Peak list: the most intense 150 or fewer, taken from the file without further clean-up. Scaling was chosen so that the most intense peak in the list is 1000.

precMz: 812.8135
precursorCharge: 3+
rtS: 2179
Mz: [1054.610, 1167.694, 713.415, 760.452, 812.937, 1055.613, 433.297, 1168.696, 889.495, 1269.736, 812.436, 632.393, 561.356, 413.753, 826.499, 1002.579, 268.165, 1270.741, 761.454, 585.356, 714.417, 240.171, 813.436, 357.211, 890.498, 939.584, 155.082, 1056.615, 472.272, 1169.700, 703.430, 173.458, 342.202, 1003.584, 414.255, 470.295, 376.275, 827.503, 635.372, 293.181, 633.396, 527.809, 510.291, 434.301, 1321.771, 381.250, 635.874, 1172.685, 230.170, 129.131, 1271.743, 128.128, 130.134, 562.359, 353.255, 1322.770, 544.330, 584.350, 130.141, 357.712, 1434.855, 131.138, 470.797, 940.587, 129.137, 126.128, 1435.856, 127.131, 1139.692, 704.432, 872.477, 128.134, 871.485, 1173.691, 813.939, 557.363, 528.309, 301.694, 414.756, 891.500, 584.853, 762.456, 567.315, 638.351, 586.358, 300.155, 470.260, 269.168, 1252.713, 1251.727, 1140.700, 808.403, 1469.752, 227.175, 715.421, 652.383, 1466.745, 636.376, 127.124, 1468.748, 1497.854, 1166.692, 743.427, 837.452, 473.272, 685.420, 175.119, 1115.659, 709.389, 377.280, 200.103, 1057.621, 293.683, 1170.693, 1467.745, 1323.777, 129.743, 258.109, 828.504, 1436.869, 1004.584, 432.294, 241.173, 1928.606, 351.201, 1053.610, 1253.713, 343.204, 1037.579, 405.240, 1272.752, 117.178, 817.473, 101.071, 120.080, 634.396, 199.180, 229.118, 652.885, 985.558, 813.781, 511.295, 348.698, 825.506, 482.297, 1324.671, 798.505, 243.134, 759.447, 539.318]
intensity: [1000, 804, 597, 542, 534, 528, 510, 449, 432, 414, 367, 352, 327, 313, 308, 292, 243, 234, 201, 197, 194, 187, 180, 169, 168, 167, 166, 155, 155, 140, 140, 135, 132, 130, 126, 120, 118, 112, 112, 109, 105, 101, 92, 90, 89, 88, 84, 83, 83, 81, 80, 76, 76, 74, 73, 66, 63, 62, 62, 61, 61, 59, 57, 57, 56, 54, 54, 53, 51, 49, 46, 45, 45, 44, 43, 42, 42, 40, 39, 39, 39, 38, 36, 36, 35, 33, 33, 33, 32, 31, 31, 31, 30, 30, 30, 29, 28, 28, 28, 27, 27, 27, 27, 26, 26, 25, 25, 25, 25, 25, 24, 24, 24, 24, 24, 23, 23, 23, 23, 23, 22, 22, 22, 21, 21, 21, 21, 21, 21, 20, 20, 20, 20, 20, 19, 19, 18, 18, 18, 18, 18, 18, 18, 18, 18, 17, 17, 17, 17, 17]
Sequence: [TMT6plex]-GANIQLLDLPGIIEGAAQGK[TMT6plex]
Match probability: 99%
Close rivals: none in contention
Molecular formula: C103[13C]8H188N26[15N]2O32
Monoisotopic mass: 2435.4154 Da
Error: +1.4 ppm
Share of listed intensity explained: 78%
Cleavages seen: 17 of 19
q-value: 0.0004
Source protein: Developmentally-regulated GTP-binding protein 2 (DRG2, P55039)
Residues: 108-127
Ion assignments: y1 376.28 | y2 433.30 | y3 561.36 | y4 632.39 | y5 703.43 | y6 760.45 | y7 889.50 | y8 1002.58 | y9 1115.66 | y10 1172.69 | y11 1269.74 | y11++ 635.37 | y13 1497.85 | b3 472.27 | b4 585.36 | b5 713.42 | b6 826.50 | b7 939.58 | b8 1054.61 | b9 1167.69 | b11 1321.77 | b12 1434.86 | y3-NH3 544.33 | y6-NH3 743.43 | y7-H2O 871.49 | y8-NH3 985.56 | y11-H2O 1251.73 | y11-NH3 1252.71 | b8-NH3 1037.58 | a4 557.36 | a5 685.42 | a6 798.51 | a9 1139.69 | internal PG 155.08 | internal LL-CO 199.18 | internal AQ 200.10 | internal LL 227.18 | internal LD 229.12 | internal IE 243.13 | internal EGA 258.11 | internal LPG 268.17 | internal IEG 300.16 | internal LLD 342.20 | internal LPGI 381.25 | internal QLLD 470.26 | internal PGIIE 510.29 | internal PGIIEG 567.32 | Q immonium 101.07 | intact tag 230.17 | reporter ion 126.13 | reporter ion 127.12 | reporter ion 127.13 | reporter ion 128.13 | reporter ion 128.13 | reporter ion 129.13 | reporter ion 129.14 | reporter ion 130.13 | reporter ion 130.14 | reporter ion 131.14 | internal LPG iso1 269.17 | internal LLD iso1 343.20 | y1 iso1 377.28 | y2 iso1 434.30 | b3 iso1 473.27 | internal PGIIE iso1 511.30 | y3 iso1 562.36 | b4 iso1 586.36 | y4 iso1 633.40 | y4 iso2 634.40 | y11++ iso1 635.87 | y11++ iso2 636.38 | y5 iso1 704.43 | b5 iso1 714.42 | b5 iso2 715.42 | y6 iso1 761.45 | y6 iso2 762.46 | b6 iso1 827.50 | b6 iso2 828.50 | y7 iso1 890.50 | y7 iso2 891.50 | b7 iso1 940.59 | y8 iso1 1003.58 | y8 iso2 1004.58 | b8 iso1 1055.61 | b8 iso2 1056.62 | b8 iso3 1057.62 | a9 iso1 1140.70 | b9 iso1 1168.70 | b9 iso2 1169.70 | b9 iso3 1170.69 | y10 iso1 1173.69 | y11-NH3 iso1 1253.71 | y11 iso1 1270.74 | y11 iso2 1271.74 | y11 iso3 1272.75 | b11 iso1 1322.77 | b11 iso2 1323.78 | b12 iso1 1435.86 | b12 iso2 1436.87

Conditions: The sample was sourced from Homo sapiens. Enzyme used for proteolysis: trypsin. Instrument: Orbitrap Fusion, HCD.